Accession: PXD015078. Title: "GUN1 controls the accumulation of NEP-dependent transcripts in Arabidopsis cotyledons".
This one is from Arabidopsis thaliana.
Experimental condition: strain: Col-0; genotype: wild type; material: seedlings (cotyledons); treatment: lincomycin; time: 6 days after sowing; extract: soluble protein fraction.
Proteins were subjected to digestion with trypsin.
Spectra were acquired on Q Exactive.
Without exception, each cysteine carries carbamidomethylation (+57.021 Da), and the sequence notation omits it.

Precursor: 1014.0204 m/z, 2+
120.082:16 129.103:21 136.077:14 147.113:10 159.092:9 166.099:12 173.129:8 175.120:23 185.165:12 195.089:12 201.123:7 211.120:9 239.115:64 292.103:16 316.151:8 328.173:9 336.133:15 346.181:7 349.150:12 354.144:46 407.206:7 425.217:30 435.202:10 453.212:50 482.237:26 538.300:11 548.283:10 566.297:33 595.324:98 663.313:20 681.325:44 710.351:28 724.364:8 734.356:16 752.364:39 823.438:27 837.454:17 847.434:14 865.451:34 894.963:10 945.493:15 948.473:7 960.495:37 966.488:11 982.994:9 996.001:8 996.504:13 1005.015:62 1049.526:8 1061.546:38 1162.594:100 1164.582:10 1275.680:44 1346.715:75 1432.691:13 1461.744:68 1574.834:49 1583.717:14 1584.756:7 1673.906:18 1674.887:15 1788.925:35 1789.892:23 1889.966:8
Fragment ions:
175.120: y1 +R
425.217: y3 +SY
482.237: y4 +G
595.324: y5 +I
710.351: y6 +D
823.438: y7 +L
960.495: y8 +H
1061.546: y9 +T
1162.594: y10 +T
1275.680: y11 +I
1346.715: y12 +A
1461.744: y13 +D
1574.834: y14 +L
1673.906: y15 +V
837.454: y15^2
1788.925: y16 +D
894.963: y16^2
1889.966: y17 +T
945.493: y17^2
239.115: b2 +HT
354.144: b3 +D
453.212: b4 +V
566.297: b5 +L
681.325: b6 +D
752.364: b7 +A
865.451: b8 +I
966.488: b9 +T
407.206: y3-H2O
336.133: b3-H2O
435.202: b4-H2O
548.283: b5-H2O
663.313: b6-H2O
734.356: b7-H2O
847.434: b8-H2O
1049.526: b10-H2O
211.120: a2
538.300: a5
724.364: a7
1005.015: precursor-H2O^2
316.151: internal-TDV
136.077: imm. Y
Potential peptides:
1) HTDVLDAITTHLDIGSYR | 99%
Modifications: none; Elemental formula: C88H139N25O30; Calculated mass: 2026.0120 Da; Backbone bonds with an ion: 16 of 17; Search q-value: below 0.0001; Neutral mass: 2026.026 Da; Residues the ladder does not order: S16-Y17